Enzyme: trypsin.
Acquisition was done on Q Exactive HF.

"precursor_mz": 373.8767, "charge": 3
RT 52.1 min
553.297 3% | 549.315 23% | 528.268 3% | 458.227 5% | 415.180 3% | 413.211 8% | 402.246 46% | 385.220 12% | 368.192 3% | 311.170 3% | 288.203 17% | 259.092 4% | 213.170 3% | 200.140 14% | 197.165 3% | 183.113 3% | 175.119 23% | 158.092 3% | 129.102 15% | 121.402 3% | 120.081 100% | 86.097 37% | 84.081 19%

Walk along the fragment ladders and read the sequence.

The precursor m/z of 373.8767 at charge 3+ translates to a neutral mass of 1118.608 Da.

The y ions, taken from the C-terminus, build up from water plus a proton (19.018):
y1 175.119: +156.101 = R
y2 288.203: +113.084 = L/I
y3 402.246: +114.043 = N
y4 549.315: +147.069 = F
Between the last y ion and the whole peptide (MH+): 570.30 = an unresolved gap

The b series goes from the N-terminus, and its starting value is a proton (1.007):
b2 200.140: +199.133 = maybe A + K; order not shown
b4 458.227: +258.087 = a mass that would fit E + E

The complement of y 549.315 lies 113.08 from b 458.227: L/I

These steps get as far as [199.133][258.087]LFNLR, leaving the gaps open. Leu and Ile weigh the same, so both are written L.

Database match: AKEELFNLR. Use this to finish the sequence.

199.133: AK, 199.132 by calculation
258.087: EE, 258.085 by calculation
Calculated mass 1118.608 Da; observed 1118.608 Da.

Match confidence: 0.99
Peak identities: 120.08 -> imm. F | 402.25 -> y3 | 86.10 -> imm. L/I | 175.12 -> y1 | 549.32 -> y4 | 84.08 -> imm. K-NH3 | 288.20 -> y2 | 200.14 -> b2 | 385.22 -> y3-NH3 | 458.23 -> b4 | 259.09 -> int(EE) | 311.17 -> b3-H2O | 553.30 -> b5-H2O | 158.09 -> y1-NH3 | 183.11 -> b2-NH3